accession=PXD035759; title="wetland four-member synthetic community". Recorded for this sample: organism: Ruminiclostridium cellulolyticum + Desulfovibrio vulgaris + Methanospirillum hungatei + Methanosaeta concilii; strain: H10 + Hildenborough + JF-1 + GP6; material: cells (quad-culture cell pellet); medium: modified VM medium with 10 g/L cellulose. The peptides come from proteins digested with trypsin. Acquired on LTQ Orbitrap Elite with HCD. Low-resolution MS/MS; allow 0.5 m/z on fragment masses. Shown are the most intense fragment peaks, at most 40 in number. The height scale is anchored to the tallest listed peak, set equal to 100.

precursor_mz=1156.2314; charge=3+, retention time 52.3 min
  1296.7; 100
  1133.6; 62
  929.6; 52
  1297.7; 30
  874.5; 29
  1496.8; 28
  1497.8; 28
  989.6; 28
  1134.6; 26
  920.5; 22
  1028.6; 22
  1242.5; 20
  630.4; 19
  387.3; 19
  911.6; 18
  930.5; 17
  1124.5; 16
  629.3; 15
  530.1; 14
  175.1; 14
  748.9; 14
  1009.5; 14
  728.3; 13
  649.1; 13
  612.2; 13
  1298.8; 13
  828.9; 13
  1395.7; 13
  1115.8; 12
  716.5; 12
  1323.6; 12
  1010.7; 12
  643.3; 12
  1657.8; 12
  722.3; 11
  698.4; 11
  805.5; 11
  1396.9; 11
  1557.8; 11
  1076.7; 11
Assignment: VATDSSSPLAVDVDEAVNSITVYGSDGTSNQVLR (very likely)
Elemental formula: C145H236N40O58
Calculated mass: 3465.6747 Da
Error: -0.7 ppm
Matched intensity: 81%
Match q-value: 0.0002
Source protein: DUF6385 domain-containing protein (Ccel_3404, B8I1Q7)
Location: 39-72
Residues the ladder does not order: V1-V11, D12-V13, D14-A16, N18-S19, G27-T28, N30-L33
Assignments:
175.1	y_1
387.3	b_4 or y_3
629.3	y_5
630.4	b_7-H2O
649.1	y_12++
698.4	y_13++ or y_6-H2O
716.5	y_6
728.3	b_8-NH3
748.9	y_14++
805.5	y_15++
828.9	b_17++
874.5	y_8
911.6	b_10-H2O
920.5	b_19-H2O++
929.6	b_19++ or b_10
989.6	y_9
1028.6	b_11
1076.7	y_10
1133.6	y_11
1134.6	y_11 iso1
1242.5	b_13
1296.7	y_12
1297.7	y_12 iso1
1395.7	y_13
1396.9	y_13 iso1
1496.8	y_14
1497.8	y_14 iso1
1557.8	b_16